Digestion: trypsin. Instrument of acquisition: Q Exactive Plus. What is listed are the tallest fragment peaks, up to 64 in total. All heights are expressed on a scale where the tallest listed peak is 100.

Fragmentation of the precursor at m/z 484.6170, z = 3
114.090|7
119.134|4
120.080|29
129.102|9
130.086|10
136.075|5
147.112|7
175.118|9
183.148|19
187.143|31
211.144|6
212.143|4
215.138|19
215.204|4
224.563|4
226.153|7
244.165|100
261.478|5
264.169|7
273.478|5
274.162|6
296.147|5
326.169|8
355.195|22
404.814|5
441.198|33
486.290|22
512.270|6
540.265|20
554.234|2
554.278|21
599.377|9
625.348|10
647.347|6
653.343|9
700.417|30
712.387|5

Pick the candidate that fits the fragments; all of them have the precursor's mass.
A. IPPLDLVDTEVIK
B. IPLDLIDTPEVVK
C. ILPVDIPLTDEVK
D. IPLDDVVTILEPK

IPLDDVVTILEPK, labeled D. Matched b and y ions: 2 for A, 2 for B, 2 for C and 8 for D.

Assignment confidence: 99%
Ion assignments: y1-H2O+ (129.10); y1-NH3+ (130.09); y1+ (147.11); a2+ (183.15); internal-TI-CO (187.14); b2+ (211.14); internal-TI (215.14); y2-H2O+ (226.15); y2+ (244.17); internal-PLD (326.17); y3-H2O+ (355.20); internal-PLDD (441.20); y4+ (486.29); internal-PLDDV (540.27); b5+ (554.28); y5+ (599.38); a6+ (625.35); b6+ (653.34); y6+ (700.42)